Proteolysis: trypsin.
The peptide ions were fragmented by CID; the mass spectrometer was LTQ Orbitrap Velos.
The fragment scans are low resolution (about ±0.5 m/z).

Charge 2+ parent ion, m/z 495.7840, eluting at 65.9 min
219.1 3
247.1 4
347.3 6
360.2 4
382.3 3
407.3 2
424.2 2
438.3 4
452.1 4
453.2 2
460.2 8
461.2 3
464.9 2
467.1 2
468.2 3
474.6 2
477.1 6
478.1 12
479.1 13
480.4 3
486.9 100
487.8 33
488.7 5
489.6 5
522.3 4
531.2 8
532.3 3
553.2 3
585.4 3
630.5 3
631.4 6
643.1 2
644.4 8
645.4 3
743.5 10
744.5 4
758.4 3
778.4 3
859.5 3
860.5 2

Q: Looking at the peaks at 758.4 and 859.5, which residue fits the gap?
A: Observed difference: 101.1. Matching residue: threonine (T). Residue mass: 101.0.

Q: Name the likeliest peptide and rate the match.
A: VFIGNLNTL (99%)

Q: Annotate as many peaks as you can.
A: 486.9 -> p-H2O++, 644.4 -> b6, 460.2 -> y4, 531.2 -> b5, 631.4 -> y6, 347.3 -> y3, 360.2 -> b3, 247.1 -> b2, 859.5 -> b8, 645.4 -> b6 iso1, 219.1 -> a2, 461.2 -> y4 iso1, 758.4 -> b7, 532.3 -> b5 iso1, 860.5 -> b8 iso1